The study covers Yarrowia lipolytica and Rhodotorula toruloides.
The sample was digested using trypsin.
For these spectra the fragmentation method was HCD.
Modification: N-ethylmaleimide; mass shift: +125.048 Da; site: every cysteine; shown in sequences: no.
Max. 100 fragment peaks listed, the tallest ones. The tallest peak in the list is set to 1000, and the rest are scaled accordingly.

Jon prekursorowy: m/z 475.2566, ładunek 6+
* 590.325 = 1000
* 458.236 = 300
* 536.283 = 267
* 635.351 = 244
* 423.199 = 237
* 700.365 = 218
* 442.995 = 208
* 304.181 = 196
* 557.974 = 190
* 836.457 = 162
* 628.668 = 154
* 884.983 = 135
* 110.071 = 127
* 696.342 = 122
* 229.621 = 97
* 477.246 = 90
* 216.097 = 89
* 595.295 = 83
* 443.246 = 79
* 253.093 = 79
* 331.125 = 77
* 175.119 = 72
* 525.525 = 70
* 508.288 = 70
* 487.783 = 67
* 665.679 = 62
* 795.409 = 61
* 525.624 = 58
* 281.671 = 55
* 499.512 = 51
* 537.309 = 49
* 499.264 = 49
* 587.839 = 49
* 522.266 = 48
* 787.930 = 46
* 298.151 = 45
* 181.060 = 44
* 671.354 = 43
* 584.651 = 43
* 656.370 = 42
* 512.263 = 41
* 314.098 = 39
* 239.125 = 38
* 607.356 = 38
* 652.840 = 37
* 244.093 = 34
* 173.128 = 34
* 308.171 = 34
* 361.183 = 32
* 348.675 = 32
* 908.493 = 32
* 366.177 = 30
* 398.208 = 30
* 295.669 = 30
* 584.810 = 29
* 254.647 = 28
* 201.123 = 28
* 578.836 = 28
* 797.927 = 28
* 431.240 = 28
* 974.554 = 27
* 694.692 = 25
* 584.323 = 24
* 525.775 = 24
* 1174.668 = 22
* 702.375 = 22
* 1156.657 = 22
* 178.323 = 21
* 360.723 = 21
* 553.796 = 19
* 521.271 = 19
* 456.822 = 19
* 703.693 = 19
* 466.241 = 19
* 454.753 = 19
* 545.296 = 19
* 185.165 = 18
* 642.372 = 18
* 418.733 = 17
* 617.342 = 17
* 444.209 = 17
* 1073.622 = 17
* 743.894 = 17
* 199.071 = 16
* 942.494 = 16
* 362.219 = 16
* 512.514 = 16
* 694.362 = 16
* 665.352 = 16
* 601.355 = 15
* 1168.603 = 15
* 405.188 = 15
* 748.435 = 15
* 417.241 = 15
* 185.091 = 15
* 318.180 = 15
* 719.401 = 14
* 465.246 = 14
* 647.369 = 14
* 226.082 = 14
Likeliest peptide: GLHDIVISQDPPHRLPYLVTHPADR
Reliability: very strong
Close rivals: none found
Molecular formula: C128H200N38O36
Share of listed intensity explained: 69%
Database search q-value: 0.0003
Precursor neutral mass: 2845.496 Da
Fragment ions: 110.071 (imm. H), 173.128 (internal IS-CO), 175.119 (y1), 201.123 (internal IS), 216.097 (internal SQ), 229.621 (y4++), 244.093 (internal QD), 253.093 (internal HD), 298.151 (y5++), 308.171 (b3), 318.180 (b6++), 331.125 (internal SQD), 348.675 (y6++), 361.183 (y3), 366.177 (internal LHD), 398.208 (y7++), 405.188 (b4-H2O), 423.199 (b4), 444.209 (internal ISQD), 454.753 (y8++), 458.236 (y4), 465.246 (internal HDIV), 508.288 (a5), 525.624 (y13+++), 536.283 (b5), 557.974 (y14+++), 584.810 (y10++), 590.325 (y15+++), 595.295 (y5), 601.355 (internal PPHRL), 607.356 (a6), 617.342 (b6-H2O), 628.668 (y16+++), 635.351 (b6), 671.354 (y17+++), 696.342 (y6), 700.365 (y18+++), 719.401 (y12++), 748.435 (b7), 787.930 (y13++), 795.409 (y7), 836.457 (y14++), 884.983 (y15++), 908.493 (y8), 942.494 (y16++), 1168.603 (y10)